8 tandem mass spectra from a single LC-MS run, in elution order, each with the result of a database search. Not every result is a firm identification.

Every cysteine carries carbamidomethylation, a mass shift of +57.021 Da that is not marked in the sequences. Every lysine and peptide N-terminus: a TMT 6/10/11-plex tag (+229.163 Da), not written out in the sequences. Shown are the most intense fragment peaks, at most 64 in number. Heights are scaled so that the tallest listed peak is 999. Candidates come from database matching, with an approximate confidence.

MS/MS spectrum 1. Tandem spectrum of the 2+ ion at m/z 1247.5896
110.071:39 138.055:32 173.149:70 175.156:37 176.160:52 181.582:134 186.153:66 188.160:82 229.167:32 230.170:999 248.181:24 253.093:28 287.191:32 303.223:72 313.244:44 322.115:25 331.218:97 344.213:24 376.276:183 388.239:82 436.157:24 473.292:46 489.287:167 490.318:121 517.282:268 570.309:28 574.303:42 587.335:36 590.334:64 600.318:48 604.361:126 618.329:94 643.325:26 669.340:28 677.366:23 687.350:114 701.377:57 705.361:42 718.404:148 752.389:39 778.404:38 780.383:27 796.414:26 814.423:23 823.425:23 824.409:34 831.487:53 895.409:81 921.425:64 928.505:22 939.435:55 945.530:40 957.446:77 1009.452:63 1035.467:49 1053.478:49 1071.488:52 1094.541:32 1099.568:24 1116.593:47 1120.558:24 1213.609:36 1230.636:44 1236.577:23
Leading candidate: TGETS[+79.9663]HDNINGNNINNNK (0.90) or TGET[+79.9663]SHDNINGNNINNNK (0.05)
These differ only in where the modification sits.
Error: -0.2 ppm
Intensity explained: 68%
Protein's organism: Plasmodium falciparum
Marked peaks (best match):
110.071 imm H
230.170 intact tag
253.093 internal HD
303.223 a1
331.218 b1
376.276 y1
388.239 b2
473.292 y2-17
489.287 a3
490.318 y2
517.282 b3
587.335 y3-17
590.334 a4
600.318 b4-18
604.361 y3
618.329 b4
687.350 b5-98
701.377 y4-17
718.404 y4
824.409 b6-98
831.487 y5
928.505 y6-17
939.435 b7-98
945.530 y6
1053.478 b8-98
1099.568 y8-17
1116.593 y8
1213.609 y9-17
1230.636 y9

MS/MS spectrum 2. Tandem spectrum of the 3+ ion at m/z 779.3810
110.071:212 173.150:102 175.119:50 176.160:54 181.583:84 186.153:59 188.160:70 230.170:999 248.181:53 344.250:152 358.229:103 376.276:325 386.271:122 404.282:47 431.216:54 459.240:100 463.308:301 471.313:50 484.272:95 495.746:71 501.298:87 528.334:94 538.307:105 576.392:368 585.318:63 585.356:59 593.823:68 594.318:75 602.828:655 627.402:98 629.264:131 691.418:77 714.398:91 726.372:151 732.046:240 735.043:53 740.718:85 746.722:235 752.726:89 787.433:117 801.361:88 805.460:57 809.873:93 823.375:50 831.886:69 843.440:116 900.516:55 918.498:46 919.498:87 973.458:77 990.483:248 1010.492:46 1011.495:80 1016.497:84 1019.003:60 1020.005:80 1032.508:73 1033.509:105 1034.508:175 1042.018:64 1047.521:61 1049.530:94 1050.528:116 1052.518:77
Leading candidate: RDTFT[+79.9663]SDERNNDISK (0.45) or RDTFTS[+79.9663]DERNNDISK (0.35) or RDT[+79.9663]FTSDERNNDISK (0.15)
These differ only in where the modification sits.
Protein's organism: Plasmodium falciparum
Marked peaks (best match):
230.170 intact tag
376.276 y1
386.271 b1
463.308 y2
484.272 b2-17
501.298 b2
538.307 y7^2+
576.392 y3
585.318 b3-17
593.823 y8-18^2+
594.318 y8-17^2+
602.828 y8^2+
691.418 y4
746.722 p-98^3+
805.460 y5
831.886 b12-98^2+
919.498 y6
1034.508 b7-98

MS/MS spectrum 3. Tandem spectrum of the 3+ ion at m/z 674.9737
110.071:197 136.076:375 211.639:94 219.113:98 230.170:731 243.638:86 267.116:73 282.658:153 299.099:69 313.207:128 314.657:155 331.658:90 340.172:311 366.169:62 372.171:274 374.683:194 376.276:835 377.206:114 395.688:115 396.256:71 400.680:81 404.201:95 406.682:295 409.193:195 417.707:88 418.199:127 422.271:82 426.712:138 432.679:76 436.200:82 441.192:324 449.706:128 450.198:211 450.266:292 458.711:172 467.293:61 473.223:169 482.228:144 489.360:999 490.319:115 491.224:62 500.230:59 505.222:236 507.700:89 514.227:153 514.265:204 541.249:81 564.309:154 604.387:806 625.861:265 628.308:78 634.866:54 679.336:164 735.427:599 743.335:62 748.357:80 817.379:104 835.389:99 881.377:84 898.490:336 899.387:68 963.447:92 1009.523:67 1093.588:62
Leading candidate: M[+15.9949]HNDS[+79.9663]SQYMDLK (0.90) or M[+15.9949]HNDSS[+79.9663]QYMDLK (0.10)
These differ only in where the modification sits.
Error: -0.0 ppm
Intensity explained: 59%
Protein's organism: Plasmodium falciparum
Marked peaks (best match):
110.071 imm H
136.076 imm Y
230.170 intact tag
314.657 b3^2+
372.171 b4^2+
376.276 y1
377.206 b1
406.682 b5-98^2+
450.198 b6-98^2+
450.266 b2-64
489.360 y2
514.227 b7-98^2+
514.265 b2
564.309 b3-64
604.387 y3
628.308 b3
679.336 b4-64
735.427 y4
743.335 b4
898.490 y5
899.387 b6-98
1009.523 y6-17

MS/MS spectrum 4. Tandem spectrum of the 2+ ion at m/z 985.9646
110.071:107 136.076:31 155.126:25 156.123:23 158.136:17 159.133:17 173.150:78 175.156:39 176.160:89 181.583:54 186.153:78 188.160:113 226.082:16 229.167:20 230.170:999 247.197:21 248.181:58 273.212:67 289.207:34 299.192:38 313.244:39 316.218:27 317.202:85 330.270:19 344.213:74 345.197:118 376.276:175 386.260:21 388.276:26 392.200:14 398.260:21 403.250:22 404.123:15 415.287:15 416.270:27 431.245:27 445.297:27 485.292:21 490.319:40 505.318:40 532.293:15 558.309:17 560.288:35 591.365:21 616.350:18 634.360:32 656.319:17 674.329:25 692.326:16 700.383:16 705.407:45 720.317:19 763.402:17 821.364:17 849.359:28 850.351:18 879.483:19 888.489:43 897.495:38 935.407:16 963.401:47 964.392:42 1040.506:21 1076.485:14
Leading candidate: SVS[+79.9663]TNS[+79.9663]TSINTNK (0.30) or SVS[+79.9663]TNSTS[+79.9663]INTNK (0.20) or SVS[+79.9663]TNST[+79.9663]SINTNK (0.20) or SVST[+79.9663]NS[+79.9663]TSINTNK (0.05)
These differ only in where the modification sits.
Marked peaks (best match):
230.170 intact tag
289.207 a1
317.202 b1
376.276 y1
388.276 a2
398.260 b2-18
416.270 b2
485.292 b3-98
490.319 y2
591.365 y3
700.383 b5-98
705.407 y4

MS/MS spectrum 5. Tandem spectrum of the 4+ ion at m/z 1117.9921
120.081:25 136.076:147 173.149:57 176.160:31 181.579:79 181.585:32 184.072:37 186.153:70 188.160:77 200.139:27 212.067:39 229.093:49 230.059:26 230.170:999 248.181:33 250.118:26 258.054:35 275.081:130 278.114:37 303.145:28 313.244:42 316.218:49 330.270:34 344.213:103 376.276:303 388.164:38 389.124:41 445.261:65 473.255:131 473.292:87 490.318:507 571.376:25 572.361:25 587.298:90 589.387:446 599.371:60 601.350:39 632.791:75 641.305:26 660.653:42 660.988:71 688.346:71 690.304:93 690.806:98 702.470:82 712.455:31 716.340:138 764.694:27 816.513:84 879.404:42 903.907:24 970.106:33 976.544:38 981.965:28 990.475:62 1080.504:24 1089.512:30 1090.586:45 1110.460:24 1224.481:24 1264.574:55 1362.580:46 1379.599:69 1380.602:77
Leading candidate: NENEYRNDDKQDNT[+79.9663]NS[+79.9663]FGNNNNYNCNIVNK (0.50) or NENEYRNDDKQDNTNS[+79.9663]FGNNNNY[+79.9663]NCNIVNK (0.30) or NENEYRNDDKQDNT[+79.9663]NSFGNNNNY[+79.9663]NCNIVNK (0.15)
These differ only in where the modification sits.
Protein's organism: Plasmodium falciparum
Marked peaks (best match):
120.081 imm F
136.076 imm Y
229.093 internal NN
230.170 intact tag
250.118 internal NY-28
275.081 internal NC
278.114 internal NY
316.218 a1
344.213 b1
376.276 y1
388.164 internal CNI
389.124 internal NCN
445.261 a2
473.255 b2
473.292 y2-17
490.318 y2
571.376 y3-18
572.361 y3-17
587.298 b3
589.387 y3
601.350 internal DKQ
632.791 b8^2+
660.653 b12^3+
660.988 b12^3+ isotope
688.346 a4
690.304 b9^2+
690.806 b9^2+ isotope
702.470 y4
716.340 b4
816.513 y5
879.404 b5
976.544 y6
981.965 b12-17^2+
990.475 b12^2+
1090.586 y7
1264.574 b8
1362.580 b9-17
1379.599 b9
1380.602 b9 isotope

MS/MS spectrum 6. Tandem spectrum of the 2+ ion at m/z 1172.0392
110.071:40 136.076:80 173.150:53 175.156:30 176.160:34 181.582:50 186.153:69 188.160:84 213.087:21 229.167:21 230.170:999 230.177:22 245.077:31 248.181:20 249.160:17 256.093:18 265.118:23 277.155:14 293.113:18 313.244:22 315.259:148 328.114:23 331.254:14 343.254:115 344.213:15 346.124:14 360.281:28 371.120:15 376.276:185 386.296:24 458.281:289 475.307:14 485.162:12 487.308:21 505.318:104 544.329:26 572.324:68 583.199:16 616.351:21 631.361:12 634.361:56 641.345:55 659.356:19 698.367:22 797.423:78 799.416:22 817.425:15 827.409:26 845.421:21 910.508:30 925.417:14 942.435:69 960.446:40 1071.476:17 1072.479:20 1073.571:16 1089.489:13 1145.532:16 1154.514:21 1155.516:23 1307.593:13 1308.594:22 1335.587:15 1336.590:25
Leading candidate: IDNSGEDET[+79.9663]YIYEEK (0.98)
Error: +1.3 ppm
Intensity explained: 77%
Protein's organism: Plasmodium falciparum
Marked peaks:
136.076 imm Y
230.170 intact tag
245.077 internal ED
249.160 internal YI-28
265.118 internal YE-28
277.155 internal YI
293.113 internal YE
315.259 a1
343.254 b1
376.276 y1
458.281 b2
487.308 y2-18
505.318 y2
544.329 a3
572.324 b3
616.351 y3-18
631.361 a4
634.361 y3
641.345 b4-18
659.356 b4
698.367 b5-18
797.423 y4
817.425 a6
827.409 b6-18
845.421 b6
910.508 y5
942.435 b7-18
960.446 b7
1071.476 b8-18
1072.479 b8-18 isotope
1073.571 y6
1089.489 b8
1335.587 b10-98

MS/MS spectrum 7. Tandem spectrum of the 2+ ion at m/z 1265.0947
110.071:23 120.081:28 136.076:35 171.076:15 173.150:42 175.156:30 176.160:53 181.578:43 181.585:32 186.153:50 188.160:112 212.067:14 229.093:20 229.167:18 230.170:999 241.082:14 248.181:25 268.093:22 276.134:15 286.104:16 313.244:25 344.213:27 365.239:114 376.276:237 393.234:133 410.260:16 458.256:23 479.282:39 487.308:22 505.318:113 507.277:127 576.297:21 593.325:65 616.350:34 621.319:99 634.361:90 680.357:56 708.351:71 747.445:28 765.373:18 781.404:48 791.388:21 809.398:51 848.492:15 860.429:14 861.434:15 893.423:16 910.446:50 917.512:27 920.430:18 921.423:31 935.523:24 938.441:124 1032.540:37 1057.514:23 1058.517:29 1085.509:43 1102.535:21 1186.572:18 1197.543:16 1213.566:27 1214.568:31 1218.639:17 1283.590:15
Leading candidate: YNNSTEFQS[+79.9663]VDSTIEEK (0.80) or YNNSTEFQSVDS[+79.9663]TIEEK (0.15)
These differ only in where the modification sits.
Protein's organism: Plasmodium falciparum
Marked peaks (best match):
120.081 imm F
136.076 imm Y
229.093 internal NN
230.170 intact tag
276.134 internal FQ
365.239 a1
376.276 y1
393.234 b1
479.282 a2
487.308 y2-18
505.318 y2
507.277 b2
593.325 a3
616.350 y3-18
621.319 b3
634.361 y3
680.357 a4
708.351 b4
747.445 y4
781.404 a5
791.388 b5-18
809.398 b5
848.492 y5
910.446 a6
917.512 y6-18
920.430 b6-18
921.423 b6-17
935.523 y6
938.441 b6
1032.540 y7-18
1057.514 a7
1058.517 a7 isotope
1085.509 b7
1213.566 b8
1214.568 b8 isotope
1218.639 y9-98

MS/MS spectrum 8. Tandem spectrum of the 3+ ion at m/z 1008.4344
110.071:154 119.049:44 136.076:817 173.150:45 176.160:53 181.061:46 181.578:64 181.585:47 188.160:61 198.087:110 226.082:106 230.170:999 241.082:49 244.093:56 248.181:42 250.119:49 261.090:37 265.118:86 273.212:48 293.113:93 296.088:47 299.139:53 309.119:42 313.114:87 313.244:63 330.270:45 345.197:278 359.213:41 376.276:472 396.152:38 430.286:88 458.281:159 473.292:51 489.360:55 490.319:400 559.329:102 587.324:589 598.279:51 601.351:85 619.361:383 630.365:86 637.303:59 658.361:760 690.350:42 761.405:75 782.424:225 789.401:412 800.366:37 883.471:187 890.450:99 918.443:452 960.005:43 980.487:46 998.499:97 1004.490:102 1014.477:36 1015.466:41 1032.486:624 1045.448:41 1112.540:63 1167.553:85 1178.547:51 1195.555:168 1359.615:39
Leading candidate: DLEAMENYYEENT[+79.9663]NDTYENK (0.65) or DLEAMENYY[+79.9663]EENTNDTYENK (0.30)
These differ only in where the modification sits.
Protein's organism: Plasmodium falciparum
Marked peaks (best match):
136.076 imm Y
226.082 internal EN-18
230.170 intact tag
244.093 internal EN
261.090 internal ME
265.118 internal TY
293.113 internal YE
345.197 b1
376.276 y1
430.286 a2
458.281 b2
473.292 y2-17
490.319 y2
559.329 a3
587.324 b3
601.351 y3-18
619.361 y3
630.365 a4
658.361 b4
761.405 a5
782.424 y4
789.401 b5
883.471 y5
890.450 a6
918.443 b6
980.487 y6-18
998.499 y6
1004.490 a7
1014.477 b7-18
1015.466 b7-17
1032.486 b7
1112.540 y7
1167.553 a8
1195.555 b8

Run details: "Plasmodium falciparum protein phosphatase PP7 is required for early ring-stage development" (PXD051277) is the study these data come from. The sample derives from Plasmodium falciparum 3D7. Experimental condition: strain: 3D7 DiCre PP7-HA:loxP; material: schizonts (saponin-lysed parasite pellet); medium: RPMI 1640 with Albumax II in human erythrocytes; extract: SMOAC phosphopeptide enrichment, basic reversed-phase fractionation; tmt channels: vehicle (DMSO) vs rapamycin-induced PP7 disruption, 5 each; fraction: fraction 4. Proteins were cut into peptides with trypsin. MS/MS on Orbitrap Eclipse, fragmentation by HCD.